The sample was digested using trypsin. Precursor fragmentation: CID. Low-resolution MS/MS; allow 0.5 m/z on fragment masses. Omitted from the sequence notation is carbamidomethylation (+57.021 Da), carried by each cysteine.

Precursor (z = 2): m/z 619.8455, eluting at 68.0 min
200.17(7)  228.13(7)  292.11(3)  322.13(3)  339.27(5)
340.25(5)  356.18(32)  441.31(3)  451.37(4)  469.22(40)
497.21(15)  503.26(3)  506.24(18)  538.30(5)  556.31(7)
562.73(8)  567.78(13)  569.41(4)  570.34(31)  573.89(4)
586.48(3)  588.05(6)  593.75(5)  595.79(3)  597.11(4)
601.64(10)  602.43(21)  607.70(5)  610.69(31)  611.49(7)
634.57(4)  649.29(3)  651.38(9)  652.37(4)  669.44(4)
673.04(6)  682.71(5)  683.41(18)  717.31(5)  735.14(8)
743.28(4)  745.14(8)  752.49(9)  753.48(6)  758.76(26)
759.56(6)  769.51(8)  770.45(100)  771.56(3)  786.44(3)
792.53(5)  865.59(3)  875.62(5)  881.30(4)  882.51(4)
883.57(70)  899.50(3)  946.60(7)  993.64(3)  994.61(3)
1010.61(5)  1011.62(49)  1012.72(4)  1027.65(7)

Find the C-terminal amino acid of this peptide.
The residue is lysine (K).

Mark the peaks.
340.25 = y3 | 469.22 = y4 | 570.34 = y5 | 683.41 = y6 | 770.45 = y7 | 883.57 = y8 | 1011.62 = y9 | 506.24 = y9(2+) | 562.73 = y10(2+) | 228.13 = b2 | 356.18 = b3 | 556.31 = b5 | 669.44 = b6 | 899.50 = b8 | 1027.65 = b9 | 865.59 = y8-18 | 993.64 = y9-18 | 994.61 = y9-17 | 497.21 = y9-18(2+) | 339.27 = b3-17 | 538.30 = b5-18 | 651.38 = b6-18 | 752.49 = b7-18 | 1010.61 = b9-17 | 200.17 = a2 | 441.31 = a4 | 610.69 = precursor-18(2+) | 771.56 = y7 13C | 1012.72 = y9 13C

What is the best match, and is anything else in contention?
1) NLQISLTEQGK(+8.01), probability 99%

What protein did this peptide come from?
HTH-type transcriptional regulator SarZ (sarZ, Q99RP3), residues 93 to 103.

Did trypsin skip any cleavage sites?
Zero missed sites.

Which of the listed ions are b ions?
b2, b3, b5, b6, b8 and b9.